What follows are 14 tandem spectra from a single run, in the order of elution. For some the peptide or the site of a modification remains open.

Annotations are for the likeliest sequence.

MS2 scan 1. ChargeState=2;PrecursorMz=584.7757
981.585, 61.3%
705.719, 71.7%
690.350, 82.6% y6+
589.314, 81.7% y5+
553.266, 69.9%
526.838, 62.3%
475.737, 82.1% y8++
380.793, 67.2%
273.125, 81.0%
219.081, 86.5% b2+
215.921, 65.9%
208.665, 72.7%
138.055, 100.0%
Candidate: AM(ox)M(ox)LTGDNKR (probable)
Chemical formula: C45H81N15O17S2
Theoretical neutral mass: 1167.5376 Da

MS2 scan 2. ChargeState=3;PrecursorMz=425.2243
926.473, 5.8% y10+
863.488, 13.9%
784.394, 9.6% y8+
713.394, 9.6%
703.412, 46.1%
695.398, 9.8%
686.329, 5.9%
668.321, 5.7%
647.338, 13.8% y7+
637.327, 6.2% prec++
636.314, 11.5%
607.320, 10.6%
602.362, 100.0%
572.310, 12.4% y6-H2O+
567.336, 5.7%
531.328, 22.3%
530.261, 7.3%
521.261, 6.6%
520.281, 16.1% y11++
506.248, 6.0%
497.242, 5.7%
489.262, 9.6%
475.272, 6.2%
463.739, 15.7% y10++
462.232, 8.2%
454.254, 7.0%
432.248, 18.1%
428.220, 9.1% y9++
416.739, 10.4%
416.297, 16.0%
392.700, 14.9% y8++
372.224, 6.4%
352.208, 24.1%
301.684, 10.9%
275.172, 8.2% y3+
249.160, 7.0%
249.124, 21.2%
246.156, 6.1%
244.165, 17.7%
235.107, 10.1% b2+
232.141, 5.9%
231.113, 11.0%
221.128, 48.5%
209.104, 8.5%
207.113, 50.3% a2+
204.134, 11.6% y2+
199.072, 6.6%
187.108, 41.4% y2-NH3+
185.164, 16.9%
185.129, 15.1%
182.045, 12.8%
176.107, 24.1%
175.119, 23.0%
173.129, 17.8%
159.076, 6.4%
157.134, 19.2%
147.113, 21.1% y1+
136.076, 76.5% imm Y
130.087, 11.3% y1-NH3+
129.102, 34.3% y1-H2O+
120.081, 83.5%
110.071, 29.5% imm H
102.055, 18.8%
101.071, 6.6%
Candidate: AYIAAHGDTVAGK (secure)
Chemical formula: C56H88N16O18
Theoretical neutral mass: 1272.6463 Da
Apparently also in the isolation window: LANNPAQIHAAR (3+), giving y1+ = 175.119, b2+ = 185.129, y2+ = 246.156, y4+ = 454.254, y5+ = 567.336, y6+ = 695.398, y8+ = 863.488

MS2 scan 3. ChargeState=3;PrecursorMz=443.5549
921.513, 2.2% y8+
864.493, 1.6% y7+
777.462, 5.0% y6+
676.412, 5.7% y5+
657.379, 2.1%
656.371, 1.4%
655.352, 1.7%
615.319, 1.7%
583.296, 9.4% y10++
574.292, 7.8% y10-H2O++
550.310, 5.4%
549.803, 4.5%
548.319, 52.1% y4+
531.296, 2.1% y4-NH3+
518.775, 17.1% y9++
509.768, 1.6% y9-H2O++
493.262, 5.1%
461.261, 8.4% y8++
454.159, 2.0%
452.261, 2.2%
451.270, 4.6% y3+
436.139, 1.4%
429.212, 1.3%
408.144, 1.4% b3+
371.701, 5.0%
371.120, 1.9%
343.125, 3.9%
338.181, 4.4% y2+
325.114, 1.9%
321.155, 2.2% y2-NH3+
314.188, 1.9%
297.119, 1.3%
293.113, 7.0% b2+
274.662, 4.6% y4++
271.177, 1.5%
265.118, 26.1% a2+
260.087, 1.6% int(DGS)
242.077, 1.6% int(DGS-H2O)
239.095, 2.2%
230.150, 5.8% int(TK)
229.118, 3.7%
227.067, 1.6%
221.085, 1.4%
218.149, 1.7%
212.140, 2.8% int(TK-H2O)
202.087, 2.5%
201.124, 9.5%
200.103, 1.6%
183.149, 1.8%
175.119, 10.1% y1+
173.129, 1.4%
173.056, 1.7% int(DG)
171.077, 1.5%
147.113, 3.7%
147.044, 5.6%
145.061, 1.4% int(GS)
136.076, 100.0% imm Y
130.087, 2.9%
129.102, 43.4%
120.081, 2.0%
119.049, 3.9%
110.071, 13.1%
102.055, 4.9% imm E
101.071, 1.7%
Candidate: YEDGSTKPLYR (secure)
Chemical formula: C59H89N15O20
Theoretical neutral mass: 1327.6408 Da

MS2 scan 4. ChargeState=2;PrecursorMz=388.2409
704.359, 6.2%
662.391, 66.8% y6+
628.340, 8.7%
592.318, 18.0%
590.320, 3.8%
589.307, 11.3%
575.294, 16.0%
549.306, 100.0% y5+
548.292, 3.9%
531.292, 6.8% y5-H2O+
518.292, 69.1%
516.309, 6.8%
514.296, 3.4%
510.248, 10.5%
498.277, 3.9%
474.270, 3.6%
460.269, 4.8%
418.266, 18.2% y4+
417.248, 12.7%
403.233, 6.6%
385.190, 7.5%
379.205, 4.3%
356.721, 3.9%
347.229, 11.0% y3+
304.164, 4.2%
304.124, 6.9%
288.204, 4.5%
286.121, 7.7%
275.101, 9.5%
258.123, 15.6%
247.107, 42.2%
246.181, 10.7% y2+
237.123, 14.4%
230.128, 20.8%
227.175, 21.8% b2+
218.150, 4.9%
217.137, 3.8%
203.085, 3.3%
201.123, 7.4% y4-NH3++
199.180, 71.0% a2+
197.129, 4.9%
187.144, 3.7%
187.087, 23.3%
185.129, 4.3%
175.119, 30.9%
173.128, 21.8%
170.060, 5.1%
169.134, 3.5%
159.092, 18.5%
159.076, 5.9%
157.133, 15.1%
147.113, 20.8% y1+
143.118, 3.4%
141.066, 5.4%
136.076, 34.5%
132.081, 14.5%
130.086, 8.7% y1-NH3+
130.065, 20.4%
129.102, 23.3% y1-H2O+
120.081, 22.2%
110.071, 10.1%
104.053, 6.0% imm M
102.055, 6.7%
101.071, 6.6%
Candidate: ILMATVK (secure)
Chemical formula: C35H66N8O9S
Theoretical neutral mass: 774.4673 Da

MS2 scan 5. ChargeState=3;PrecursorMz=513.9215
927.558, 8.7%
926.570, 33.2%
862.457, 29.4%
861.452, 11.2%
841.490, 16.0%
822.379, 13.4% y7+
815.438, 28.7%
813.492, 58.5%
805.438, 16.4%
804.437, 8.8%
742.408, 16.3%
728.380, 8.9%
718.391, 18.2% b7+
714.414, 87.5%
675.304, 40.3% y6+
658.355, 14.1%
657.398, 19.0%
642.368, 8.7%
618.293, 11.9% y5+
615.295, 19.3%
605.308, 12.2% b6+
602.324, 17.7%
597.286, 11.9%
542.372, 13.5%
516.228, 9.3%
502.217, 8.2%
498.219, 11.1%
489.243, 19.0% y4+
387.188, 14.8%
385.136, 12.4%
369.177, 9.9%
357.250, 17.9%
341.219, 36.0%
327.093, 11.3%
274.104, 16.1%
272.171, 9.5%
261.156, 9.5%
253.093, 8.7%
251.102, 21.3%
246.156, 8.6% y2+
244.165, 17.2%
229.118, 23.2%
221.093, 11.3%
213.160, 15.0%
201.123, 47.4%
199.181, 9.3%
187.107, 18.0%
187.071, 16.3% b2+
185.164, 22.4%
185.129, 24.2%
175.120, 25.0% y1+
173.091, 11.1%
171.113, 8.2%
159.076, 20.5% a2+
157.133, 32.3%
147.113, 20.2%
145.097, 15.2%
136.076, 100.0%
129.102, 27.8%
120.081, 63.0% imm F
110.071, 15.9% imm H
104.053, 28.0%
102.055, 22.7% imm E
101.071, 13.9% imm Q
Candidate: GEPHALLFGEDQAR (secure)
Chemical formula: C67H102N20O22
Theoretical neutral mass: 1538.7478 Da

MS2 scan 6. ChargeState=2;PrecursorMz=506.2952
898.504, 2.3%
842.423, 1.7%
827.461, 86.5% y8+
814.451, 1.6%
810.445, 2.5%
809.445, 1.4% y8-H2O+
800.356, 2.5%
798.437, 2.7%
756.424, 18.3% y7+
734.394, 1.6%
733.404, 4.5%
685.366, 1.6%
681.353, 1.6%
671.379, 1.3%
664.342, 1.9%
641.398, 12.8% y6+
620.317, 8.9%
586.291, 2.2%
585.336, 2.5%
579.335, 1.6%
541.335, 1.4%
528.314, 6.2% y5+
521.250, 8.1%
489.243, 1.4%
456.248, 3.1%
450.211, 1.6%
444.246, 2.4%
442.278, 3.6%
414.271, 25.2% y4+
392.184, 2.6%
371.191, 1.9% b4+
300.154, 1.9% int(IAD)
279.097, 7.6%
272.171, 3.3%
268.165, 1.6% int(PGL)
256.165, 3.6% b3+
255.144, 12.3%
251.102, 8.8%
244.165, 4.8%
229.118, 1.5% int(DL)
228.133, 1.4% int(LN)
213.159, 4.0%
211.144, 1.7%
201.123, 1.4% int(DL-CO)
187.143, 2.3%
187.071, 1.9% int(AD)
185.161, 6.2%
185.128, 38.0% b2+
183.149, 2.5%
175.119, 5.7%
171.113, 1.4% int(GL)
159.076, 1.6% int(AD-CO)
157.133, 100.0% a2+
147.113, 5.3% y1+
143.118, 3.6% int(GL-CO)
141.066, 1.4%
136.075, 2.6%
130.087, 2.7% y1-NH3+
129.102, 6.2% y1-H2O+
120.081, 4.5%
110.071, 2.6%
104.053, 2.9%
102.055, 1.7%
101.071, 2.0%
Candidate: AIADLNPGLK (secure)
Chemical formula: C45H78N12O14
Theoretical neutral mass: 1010.5760 Da

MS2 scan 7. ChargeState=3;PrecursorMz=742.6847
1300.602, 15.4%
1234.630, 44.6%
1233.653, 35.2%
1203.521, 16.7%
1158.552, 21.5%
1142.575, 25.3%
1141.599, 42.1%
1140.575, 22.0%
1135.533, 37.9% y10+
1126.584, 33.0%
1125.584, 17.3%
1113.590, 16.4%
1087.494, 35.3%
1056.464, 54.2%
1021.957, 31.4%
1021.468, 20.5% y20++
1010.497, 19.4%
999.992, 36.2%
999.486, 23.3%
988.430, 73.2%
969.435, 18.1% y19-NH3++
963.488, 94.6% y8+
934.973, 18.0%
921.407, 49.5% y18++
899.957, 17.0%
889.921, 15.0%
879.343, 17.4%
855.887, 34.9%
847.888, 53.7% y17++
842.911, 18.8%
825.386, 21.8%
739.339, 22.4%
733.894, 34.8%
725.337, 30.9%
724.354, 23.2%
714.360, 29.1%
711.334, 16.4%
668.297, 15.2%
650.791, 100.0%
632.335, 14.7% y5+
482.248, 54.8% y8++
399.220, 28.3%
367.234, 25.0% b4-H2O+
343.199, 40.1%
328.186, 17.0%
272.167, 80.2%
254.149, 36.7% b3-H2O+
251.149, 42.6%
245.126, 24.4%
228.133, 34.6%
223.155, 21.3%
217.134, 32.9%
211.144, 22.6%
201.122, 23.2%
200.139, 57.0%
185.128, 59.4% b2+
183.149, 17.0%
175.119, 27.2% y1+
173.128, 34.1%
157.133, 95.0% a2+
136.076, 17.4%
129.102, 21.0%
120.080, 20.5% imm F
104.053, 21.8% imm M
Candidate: AISLM(ox)GGGTGMVGDPSFKEEAR (uncertain); else AISLMGGGTGM(ox)VGDPSFKEEAR (uncertain)
Apparently also in the isolation window: VDLAVYNAYNDTK (2+), giving b3+ = 328.186, b4+ = 399.220, y6+ = 711.334, y8+ = 988.430

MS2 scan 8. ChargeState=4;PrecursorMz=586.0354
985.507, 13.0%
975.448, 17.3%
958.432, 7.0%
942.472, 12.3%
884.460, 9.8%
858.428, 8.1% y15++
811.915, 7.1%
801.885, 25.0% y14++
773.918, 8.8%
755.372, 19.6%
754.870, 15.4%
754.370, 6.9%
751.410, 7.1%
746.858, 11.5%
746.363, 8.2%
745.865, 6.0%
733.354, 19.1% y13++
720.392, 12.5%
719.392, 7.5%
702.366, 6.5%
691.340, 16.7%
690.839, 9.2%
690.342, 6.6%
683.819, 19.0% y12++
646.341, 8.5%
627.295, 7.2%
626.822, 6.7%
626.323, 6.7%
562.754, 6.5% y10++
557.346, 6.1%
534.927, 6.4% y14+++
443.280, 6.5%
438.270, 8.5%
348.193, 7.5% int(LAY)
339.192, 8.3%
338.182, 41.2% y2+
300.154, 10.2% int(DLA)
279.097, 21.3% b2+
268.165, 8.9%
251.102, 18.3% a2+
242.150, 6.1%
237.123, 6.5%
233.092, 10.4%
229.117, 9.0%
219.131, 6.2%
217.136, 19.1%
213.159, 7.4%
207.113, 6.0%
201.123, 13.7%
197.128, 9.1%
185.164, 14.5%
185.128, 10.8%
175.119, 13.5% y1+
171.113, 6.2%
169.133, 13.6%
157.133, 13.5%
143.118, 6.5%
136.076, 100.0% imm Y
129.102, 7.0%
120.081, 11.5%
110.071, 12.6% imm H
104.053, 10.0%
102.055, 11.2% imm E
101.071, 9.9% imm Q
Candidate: YDLAYIHVIEGQTGGDRDYR (probable)
Chemical formula: C103H153N29O34
Theoretical neutral mass: 2340.1135 Da

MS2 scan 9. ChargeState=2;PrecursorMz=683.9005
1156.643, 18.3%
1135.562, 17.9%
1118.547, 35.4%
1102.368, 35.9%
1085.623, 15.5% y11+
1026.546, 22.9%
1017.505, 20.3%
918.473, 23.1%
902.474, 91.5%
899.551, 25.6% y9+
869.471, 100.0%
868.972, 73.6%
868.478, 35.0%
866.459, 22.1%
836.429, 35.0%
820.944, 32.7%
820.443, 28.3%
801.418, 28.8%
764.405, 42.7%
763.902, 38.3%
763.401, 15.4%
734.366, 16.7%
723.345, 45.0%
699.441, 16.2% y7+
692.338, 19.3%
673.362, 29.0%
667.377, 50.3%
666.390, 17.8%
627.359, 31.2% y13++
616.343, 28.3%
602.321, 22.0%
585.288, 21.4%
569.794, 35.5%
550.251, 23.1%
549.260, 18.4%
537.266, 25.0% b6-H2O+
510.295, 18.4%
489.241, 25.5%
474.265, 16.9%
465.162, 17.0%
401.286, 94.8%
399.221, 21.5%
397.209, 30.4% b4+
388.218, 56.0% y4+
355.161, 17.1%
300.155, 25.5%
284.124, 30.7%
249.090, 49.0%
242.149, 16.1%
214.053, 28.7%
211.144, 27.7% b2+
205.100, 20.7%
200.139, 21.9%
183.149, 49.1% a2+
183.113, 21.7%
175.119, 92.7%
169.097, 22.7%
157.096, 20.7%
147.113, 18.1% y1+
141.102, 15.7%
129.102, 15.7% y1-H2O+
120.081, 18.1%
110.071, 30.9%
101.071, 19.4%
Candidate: IPADASLVVLPGSK (secure)
Chemical formula: C62H107N15O19
Theoretical neutral mass: 1365.7868 Da
Apparently also in the isolation window: TM(ox)TDPLGDMLTR (2+), giving y1+ = 175.119, b2+ = 249.090, b4+ = 465.162, y6+ = 692.338, y8+ = 902.474, y9+ = 1017.505, y10+ = 1118.547

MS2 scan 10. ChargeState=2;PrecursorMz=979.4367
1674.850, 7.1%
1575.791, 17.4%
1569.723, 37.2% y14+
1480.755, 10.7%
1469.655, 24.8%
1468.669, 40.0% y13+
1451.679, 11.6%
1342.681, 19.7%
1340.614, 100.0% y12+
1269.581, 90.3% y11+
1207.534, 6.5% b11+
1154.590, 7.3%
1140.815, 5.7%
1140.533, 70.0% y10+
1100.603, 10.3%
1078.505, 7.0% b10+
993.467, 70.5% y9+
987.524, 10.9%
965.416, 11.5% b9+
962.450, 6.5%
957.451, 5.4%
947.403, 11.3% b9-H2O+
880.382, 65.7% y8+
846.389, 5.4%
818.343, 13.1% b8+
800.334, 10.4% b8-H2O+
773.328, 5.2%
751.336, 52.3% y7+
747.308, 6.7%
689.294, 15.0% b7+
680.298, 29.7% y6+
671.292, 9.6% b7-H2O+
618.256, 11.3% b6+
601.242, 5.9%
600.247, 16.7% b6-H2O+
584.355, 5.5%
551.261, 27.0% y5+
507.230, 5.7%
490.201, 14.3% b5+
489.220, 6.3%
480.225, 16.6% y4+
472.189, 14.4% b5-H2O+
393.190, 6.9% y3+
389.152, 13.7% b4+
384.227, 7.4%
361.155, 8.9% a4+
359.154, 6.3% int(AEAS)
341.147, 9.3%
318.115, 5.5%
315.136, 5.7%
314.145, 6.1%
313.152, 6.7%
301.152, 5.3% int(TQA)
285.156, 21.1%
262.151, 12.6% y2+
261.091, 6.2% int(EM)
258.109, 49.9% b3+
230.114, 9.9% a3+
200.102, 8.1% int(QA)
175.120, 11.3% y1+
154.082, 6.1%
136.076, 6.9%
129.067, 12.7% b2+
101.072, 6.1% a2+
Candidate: AGEMTQAEFLEAEASMSR (secure)
Chemical formula: C80H128N22O31S2
Theoretical neutral mass: 1956.8557 Da

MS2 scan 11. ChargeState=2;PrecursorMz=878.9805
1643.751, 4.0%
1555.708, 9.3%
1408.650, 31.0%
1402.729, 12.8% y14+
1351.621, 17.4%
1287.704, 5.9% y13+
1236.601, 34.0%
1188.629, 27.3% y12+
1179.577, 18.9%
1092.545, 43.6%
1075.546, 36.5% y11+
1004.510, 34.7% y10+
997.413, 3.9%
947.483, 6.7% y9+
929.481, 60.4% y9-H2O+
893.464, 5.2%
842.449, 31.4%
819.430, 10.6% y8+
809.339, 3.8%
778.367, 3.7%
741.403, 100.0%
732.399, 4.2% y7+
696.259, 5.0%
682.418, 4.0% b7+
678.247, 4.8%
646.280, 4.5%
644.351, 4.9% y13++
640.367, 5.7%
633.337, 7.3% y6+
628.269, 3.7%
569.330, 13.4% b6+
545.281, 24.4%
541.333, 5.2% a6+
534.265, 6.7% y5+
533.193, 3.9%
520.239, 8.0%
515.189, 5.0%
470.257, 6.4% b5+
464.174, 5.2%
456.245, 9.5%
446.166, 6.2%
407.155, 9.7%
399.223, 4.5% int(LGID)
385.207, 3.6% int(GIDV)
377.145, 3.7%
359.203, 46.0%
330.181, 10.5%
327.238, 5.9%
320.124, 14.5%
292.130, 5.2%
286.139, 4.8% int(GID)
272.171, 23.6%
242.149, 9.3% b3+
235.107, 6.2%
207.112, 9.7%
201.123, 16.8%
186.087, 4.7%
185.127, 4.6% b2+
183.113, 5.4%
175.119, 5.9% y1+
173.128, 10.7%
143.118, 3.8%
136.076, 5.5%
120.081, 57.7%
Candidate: ALGIDVLAGQSVVNTSGR (secure)
Chemical formula: C74H129N23O26
Theoretical neutral mass: 1755.9479 Da
Apparently also in the isolation window: ISFGDGSYSTPVWSPR (2+), giving b2+ = 201.123, y2+ = 272.171, y3+ = 359.203, b5+ = 520.239, y4+ = 545.281, y6+ = 741.403, y7+ = 842.449, y9+ = 1092.545, y10+ = 1179.577, y11+ = 1236.601, y12+ = 1351.621, y13+ = 1408.650, y14+ = 1555.708

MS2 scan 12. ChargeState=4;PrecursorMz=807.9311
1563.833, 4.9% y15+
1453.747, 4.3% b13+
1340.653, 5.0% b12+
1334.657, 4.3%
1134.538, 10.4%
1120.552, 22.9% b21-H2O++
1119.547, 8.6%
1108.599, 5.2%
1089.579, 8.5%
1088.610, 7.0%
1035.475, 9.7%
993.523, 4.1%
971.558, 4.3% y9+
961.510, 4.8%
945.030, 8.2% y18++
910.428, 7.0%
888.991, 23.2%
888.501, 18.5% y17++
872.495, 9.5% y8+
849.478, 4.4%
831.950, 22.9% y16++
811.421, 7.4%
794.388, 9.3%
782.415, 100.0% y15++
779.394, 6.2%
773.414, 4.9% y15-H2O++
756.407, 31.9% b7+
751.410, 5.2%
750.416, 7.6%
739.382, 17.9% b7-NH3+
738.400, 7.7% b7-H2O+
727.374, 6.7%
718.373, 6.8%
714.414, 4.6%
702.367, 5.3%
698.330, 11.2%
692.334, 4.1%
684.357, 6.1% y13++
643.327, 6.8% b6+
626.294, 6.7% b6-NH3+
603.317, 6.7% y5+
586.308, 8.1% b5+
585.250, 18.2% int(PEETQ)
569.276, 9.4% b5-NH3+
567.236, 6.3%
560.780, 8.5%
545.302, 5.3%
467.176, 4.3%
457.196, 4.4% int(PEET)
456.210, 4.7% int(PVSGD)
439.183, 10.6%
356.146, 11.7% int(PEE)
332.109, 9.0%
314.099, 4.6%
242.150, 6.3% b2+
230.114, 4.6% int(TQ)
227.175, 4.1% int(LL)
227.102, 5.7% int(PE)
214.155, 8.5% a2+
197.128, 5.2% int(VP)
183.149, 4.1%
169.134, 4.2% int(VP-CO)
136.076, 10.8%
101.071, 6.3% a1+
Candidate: QIMNVGLPEETQLLVPVSGDHVAVVGENRK (probable)
Chemical formula: C140H234N40O45S
Theoretical neutral mass: 3227.6972 Da

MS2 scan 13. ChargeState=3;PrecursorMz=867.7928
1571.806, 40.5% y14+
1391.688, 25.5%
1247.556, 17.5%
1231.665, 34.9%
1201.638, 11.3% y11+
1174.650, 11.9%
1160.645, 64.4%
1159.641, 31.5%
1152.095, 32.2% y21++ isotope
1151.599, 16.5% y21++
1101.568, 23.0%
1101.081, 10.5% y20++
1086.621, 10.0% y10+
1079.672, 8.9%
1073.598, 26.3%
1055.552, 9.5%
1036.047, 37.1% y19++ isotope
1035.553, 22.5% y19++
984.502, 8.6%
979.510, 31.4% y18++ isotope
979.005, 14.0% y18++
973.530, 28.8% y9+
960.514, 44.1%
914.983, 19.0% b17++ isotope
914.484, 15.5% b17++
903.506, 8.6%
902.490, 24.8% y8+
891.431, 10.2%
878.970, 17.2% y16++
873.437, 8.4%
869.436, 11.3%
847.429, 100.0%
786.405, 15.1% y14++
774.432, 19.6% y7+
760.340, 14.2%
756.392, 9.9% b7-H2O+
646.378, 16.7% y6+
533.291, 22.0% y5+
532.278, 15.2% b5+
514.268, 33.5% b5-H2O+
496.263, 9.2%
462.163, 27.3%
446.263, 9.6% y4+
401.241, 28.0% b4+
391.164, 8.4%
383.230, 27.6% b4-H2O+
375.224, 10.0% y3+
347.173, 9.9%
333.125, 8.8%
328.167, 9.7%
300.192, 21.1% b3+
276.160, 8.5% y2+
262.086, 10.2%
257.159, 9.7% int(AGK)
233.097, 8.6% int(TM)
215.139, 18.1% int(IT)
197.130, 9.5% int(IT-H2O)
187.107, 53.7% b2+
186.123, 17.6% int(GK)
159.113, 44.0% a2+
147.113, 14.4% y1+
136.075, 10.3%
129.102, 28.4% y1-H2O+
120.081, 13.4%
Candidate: SVITMIEAGKPC(cam)LDIAQQLSAVEK (secure)
Chemical formula: C112H193N29O37S2
Theoretical neutral mass: 2600.3554 Da

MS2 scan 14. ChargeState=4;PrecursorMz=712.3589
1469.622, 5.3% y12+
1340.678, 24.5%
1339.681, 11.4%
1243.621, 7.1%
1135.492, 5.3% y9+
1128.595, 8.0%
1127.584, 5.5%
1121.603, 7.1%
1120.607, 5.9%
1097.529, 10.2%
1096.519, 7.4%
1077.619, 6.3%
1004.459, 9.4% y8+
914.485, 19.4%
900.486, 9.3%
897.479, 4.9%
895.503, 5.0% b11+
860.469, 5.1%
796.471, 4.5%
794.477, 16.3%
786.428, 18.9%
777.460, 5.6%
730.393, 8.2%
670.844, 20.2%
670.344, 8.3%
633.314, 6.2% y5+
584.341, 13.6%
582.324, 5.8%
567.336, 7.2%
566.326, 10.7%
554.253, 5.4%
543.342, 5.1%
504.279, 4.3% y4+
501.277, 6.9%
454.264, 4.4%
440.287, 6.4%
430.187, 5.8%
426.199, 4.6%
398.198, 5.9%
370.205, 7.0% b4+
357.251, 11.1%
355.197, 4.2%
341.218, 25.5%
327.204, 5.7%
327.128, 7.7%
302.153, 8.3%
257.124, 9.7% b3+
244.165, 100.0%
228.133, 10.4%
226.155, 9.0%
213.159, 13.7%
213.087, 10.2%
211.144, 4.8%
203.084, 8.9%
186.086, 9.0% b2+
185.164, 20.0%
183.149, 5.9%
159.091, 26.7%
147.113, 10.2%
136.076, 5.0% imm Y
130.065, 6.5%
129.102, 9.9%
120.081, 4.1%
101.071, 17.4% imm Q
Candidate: NAALIGAGVGALAGGAIGNYMDQQESELR (probable)
Chemical formula: C120H196N36O42S
Theoretical neutral mass: 2845.4029 Da
Apparently also in the isolation window: IVQVGSPLPDGGVQGWWIPK (3+), giving y1+ = 147.113, b2+ = 213.159, y2+ = 244.165, b3+ = 341.218, y3+ = 357.251, b4+ = 440.287, b6+ = 584.341, y6+ = 786.428, b8+ = 794.477, y7+ = 914.485, y12+ = 1339.681

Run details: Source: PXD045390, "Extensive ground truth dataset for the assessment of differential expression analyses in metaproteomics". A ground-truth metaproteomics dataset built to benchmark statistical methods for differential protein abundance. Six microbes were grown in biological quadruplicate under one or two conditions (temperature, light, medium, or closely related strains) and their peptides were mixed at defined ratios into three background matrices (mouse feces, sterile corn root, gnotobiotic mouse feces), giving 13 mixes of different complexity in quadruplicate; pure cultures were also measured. Digestion: trypsin. Spectra were acquired by HCD fragmentation; the instrument was Orbitrap Exploris 480.